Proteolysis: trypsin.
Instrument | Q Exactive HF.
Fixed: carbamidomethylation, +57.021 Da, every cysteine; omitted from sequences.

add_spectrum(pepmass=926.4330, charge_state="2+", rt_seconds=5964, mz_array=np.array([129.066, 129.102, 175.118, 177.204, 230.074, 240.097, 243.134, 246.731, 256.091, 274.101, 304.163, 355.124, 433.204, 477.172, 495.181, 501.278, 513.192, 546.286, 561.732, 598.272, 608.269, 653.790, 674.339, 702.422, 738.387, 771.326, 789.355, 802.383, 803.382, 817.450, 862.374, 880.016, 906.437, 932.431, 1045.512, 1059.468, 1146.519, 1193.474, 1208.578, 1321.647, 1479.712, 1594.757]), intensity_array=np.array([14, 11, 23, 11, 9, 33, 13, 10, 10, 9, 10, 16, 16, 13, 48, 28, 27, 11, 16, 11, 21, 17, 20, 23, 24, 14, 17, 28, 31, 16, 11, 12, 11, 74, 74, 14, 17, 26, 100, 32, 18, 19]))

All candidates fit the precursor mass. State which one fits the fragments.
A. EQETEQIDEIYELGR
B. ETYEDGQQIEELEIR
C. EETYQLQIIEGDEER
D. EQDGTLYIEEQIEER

D, which is EQDGTLYIEEQIEER.

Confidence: 0.99
Fragment assignments:
| m/z | ion |
|---|---|
| 175.118 | y1+ |
| 304.163 | y2+ |
| 433.204 | y3+ |
| 546.286 | y4+ |
| 674.339 | y5+ |
| 803.382 | y6+ |
| 932.431 | y7+ |
| 1045.512 | y8+ |
| 1208.578 | y9+ |
| 1321.647 | y10+ |
| 1479.712 | y12+ |
| 1594.757 | y13+ |
| 240.097 | b2-H2O+ |
| 355.124 | b3-H2O+ |
| 513.192 | b5-H2O+ |
| 243.134 | internal IE |
| 256.091 | internal DGT-H2O |
| 274.101 | internal DGT |